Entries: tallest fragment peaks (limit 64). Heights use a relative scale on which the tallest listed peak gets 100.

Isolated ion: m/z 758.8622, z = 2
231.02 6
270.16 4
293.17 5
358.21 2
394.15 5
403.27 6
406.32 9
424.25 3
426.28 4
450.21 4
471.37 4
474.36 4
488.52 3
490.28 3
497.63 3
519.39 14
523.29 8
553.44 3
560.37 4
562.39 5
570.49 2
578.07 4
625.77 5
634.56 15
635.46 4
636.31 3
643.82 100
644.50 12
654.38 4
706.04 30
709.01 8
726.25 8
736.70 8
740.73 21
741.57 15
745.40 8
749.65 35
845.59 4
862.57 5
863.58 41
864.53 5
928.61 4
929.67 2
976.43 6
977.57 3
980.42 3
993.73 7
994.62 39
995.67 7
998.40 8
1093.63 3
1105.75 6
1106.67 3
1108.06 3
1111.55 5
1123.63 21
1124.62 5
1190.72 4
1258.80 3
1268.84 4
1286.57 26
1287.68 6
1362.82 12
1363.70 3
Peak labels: 231.02 b2 | 270.16 y2 | 394.15 b3 | 406.32 y3 | 519.39 y4 | 523.29 b4 | 562.39 y9++ | 634.56 y5 | 635.46 y5 13C | 643.82 y10++ | 654.38 b5 | 745.40 y6-NH3 | 749.65 precursor-H2O++ | 845.59 y7-H2O | 863.58 y7 | 864.53 y7 13C | 980.42 b8-H2O | 994.62 y8 | 995.67 y8 13C | 998.40 b8 | 1093.63 b9-H2O | 1111.55 b9 | 1123.63 y9 | 1124.62 y9 13C | 1286.57 y10 | 1287.68 y10 13C | 1362.82 b11 | 1363.70 b11 13C
Putative peptide: TEYEMTQDLK(+8)DK(+8) 0.99
Cleavages seen: 9 of 11; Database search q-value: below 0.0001; Protein: CTP synthase (pyrG, A6QIX1); Position in protein: 213-224; Organism: Staphylococcus aureus; Observed mass: 1515.710 Da; Residues the ladder does not order: T1-E2, T6-Q7

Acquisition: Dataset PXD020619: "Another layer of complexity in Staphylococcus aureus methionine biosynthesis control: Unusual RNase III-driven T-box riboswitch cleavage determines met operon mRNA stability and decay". Organism: Staphylococcus aureus subsp. aureus str. Newman. The protease here was trypsin. Fragments were measured at unit resolution, so match them within 0.5 m/z.